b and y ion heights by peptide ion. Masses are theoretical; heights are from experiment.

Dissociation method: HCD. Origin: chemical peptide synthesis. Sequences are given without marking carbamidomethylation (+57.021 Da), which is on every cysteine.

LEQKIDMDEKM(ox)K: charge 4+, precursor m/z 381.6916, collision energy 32
```text
147.113 = 64 y1
211.625 = 6 y3^2
243.134 = 38 b2
276.147 = 62 y4^2
294.148 = 100 y2
333.660 = 27 y5^2
371.193 = 12 b3
399.180 = 59 y6^2
422.243 = 50 y3
456.694 = 40 y7^2
459.884 = 6 b11^3
513.236 = 29 y8^2
551.286 = 66 y4
577.283 = 23 y9^2
666.313 = 84 y5
797.353 = 18 y6
912.380 = 35 y7
1025.464 = 9 y8
```

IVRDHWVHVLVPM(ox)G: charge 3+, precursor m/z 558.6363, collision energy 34
```text
213.160 = 10 b2
223.075 = 13 y2
320.127 = 37 y3
404.217 = 12 b6^2
453.751 = 8 b7^2
484.288 = 9 b4
522.280 = 100 b8^2
571.815 = 84 b9^2
621.347 = 13 b5
628.357 = 68 b10^2
677.891 = 35 b11^2
807.426 = 6 b6
906.494 = 29 b7
1043.553 = 3 b8
```

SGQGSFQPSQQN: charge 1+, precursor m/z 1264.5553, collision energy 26
```text
261.119 = 3 y2
573.263 = 100 y5
692.300 = 12 b7
701.321 = 12 y6
876.385 = 4 b9
935.422 = 2 y8
992.443 = 5 y9
1004.443 = 10 b10
1132.502 = 13 b11
```

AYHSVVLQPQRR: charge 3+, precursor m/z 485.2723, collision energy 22
```text
175.119 = 2 y1
235.108 = 8 b2
278.669 = 1 y4^2
342.699 = 1 y5^2
372.167 = 29 b3
399.241 = 2 y6^2
448.775 = 12 y7^2
459.199 = 5 b4
498.309 = 16 y8^2
541.825 = 100 y9^2
556.331 = 3 y4
558.267 = 1 b5
610.355 = 75 y10^2
640.349 = 1 b11^2
657.336 = 2 b6
691.886 = 3 y11^2
770.420 = 1 b7
```

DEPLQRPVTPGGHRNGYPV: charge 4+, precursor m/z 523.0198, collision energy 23
```text
118.086 = 5 y1
215.139 = 11 y2
245.077 = 18 b2
502.936 = 1 y14^3
514.271 = 6 b14^3
518.775 = 8 b9^2
527.265 = 4 y10^2
545.622 = 4 y15^3
577.789 = 1 y11^2
583.317 = 4 y16^3
615.667 = 100 y17^3
625.647 = 3 b17^3
658.682 = 2 y18^3
675.849 = 2 y13^2
```

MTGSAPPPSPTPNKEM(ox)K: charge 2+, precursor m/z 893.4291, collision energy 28
```text
294.148 = 4 y2
377.149 = 1 b4
448.186 = 6 b5
545.239 = 1 b6
572.787 = 3 y10^2
621.313 = 6 y11^2
669.840 = 100 y12^2
705.358 = 8 y13^2
748.874 = 1 y14^2
762.381 = 3 y6
777.385 = 5 y15^2
820.376 = 1 b16^2
826.376 = 1 b9
827.909 = 4 y16^2
960.482 = 6 y8
1024.477 = 3 b11
1047.514 = 1 y9
1144.567 = 4 y10
1241.620 = 11 y11
1338.672 = 22 y12
```

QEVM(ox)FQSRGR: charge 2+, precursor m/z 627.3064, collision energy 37
```text
175.119 = 75 y1
232.140 = 41 y2
258.108 = 100 b2
357.177 = 38 b3
375.704 = 25 y6^2
498.756 = 15 y8^2
750.401 = 26 y6
```

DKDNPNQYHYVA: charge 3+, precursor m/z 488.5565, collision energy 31
```text
189.123 = 13 y2
244.129 = 20 b2
342.651 = 14 b6^2
352.187 = 4 y3
359.156 = 21 b3
406.680 = 8 b7^2
473.199 = 100 b4
489.246 = 44 y4
496.235 = 11 y8^2
556.741 = 64 b9^2
570.252 = 22 b5
638.273 = 21 b10^2
652.309 = 15 y5
684.295 = 8 b6
780.367 = 12 y6
812.353 = 8 b7
894.410 = 7 y7
975.417 = 22 b8
1112.476 = 10 b9
```

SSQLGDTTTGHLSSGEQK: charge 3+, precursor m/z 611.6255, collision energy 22
```text
147.113 = 1 y1
175.071 = 7 b2
275.171 = 2 y2
303.130 = 15 b3
416.214 = 14 b4
473.235 = 2 b5
548.267 = 7 y5
572.783 = 4 y11^2
588.262 = 3 b6
623.307 = 7 y12^2
635.299 = 2 y6
680.821 = 8 y13^2
709.331 = 100 y14^2
765.873 = 58 y15^2
829.903 = 19 y16^2
```

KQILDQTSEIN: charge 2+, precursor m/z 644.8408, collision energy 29
```text
133.061 = 95 y1
246.145 = 46 y2
257.161 = 4 b2
363.711 = 4 b6^2
370.245 = 17 b3
375.187 = 2 y3
414.235 = 6 b7^2
457.751 = 2 b8^2
462.219 = 3 y4
483.329 = 21 b4
522.272 = 6 b9^2
563.267 = 3 y5
578.814 = 2 b10^2
598.356 = 14 b5
691.326 = 1 y6
726.414 = 13 b6
806.353 = 1 y7
827.462 = 18 b7
914.494 = 13 b8
919.437 = 1 y8
1043.537 = 100 b9
1156.621 = 30 b10
1160.579 = 1 y10
```

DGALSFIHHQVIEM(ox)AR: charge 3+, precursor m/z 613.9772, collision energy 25
```text
173.056 = 19 b2
175.119 = 4 y1
244.093 = 50 b3
357.177 = 8 b4
431.726 = 1 y7^2
444.209 = 3 b5
500.256 = 6 y8^2
522.234 = 3 y4
553.773 = 6 b10^2
568.785 = 14 y9^2
603.307 = 6 b11^2
625.327 = 9 y10^2
635.318 = 7 y5
659.849 = 3 b12^2
698.861 = 26 y11^2
734.387 = 5 y6
742.377 = 100 y12^2
798.919 = 58 y13^2
834.438 = 7 y14^2
862.445 = 3 y7
999.504 = 3 y8
```

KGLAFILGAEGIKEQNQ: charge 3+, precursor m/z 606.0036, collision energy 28
```text
147.076 = 36 y1
261.119 = 7 y2
299.208 = 5 b3
315.702 = 5 b6^2
370.245 = 8 b4
372.244 = 17 b7^2
400.755 = 40 b8^2
436.274 = 17 b9^2
500.795 = 15 b10^2
517.313 = 33 b5
518.221 = 2 y4
529.306 = 13 b11^2
630.397 = 100 b6
646.315 = 26 y5
714.417 = 19 b14^2
743.481 = 59 b7
759.400 = 9 y6
759.402 = 9 y14^2
778.446 = 60 b15^2
800.503 = 68 b8
816.421 = 30 y7
835.467 = 100 b16^2
871.540 = 72 b9
945.464 = 8 y8
1000.583 = 14 b10
1057.604 = 24 b11
1073.522 = 4 y10
1170.688 = 12 b12
```